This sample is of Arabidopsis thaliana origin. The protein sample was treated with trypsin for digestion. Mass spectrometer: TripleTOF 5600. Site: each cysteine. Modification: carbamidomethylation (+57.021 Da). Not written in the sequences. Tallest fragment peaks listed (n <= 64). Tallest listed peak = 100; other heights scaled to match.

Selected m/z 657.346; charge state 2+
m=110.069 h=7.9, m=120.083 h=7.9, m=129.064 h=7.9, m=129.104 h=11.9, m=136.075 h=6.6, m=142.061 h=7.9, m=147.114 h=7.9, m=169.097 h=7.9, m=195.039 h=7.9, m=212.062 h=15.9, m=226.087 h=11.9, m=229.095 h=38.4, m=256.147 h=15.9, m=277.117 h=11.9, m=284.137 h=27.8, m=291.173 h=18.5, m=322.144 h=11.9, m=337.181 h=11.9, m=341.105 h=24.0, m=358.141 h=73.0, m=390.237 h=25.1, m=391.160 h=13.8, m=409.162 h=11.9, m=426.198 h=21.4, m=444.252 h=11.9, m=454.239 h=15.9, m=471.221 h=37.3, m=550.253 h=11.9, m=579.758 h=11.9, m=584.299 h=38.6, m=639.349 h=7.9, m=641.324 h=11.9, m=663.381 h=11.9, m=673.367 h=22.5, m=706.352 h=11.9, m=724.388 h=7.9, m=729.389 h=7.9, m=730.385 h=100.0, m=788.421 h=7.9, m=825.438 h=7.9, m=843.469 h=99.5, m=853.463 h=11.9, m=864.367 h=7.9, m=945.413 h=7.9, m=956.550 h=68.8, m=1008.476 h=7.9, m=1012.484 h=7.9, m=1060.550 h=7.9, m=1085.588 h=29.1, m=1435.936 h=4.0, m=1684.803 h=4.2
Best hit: NNELLGPWVGSK
Confidence: 0.99
Monoisotopic mass: 1312.6776 Da | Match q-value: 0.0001 | Measured neutral mass: 1312.677 Da | Residues whose order the peaks leave open: P7-W8, V9-S11
Marked peaks: 147.11 (y1+); 212.06 (b2-NH3+); 229.10 (b2+); 284.14 (internal PW); 337.18 (y6++); 341.11 (b3-NH3+); 358.14 (b3+); 390.24 (y4+); 471.22 (b4+); 584.30 (b5+); 641.32 (b6+); 673.37 (y6+); 730.39 (y7+); 843.47 (y8+); 956.55 (y9+); 1085.59 (y10+)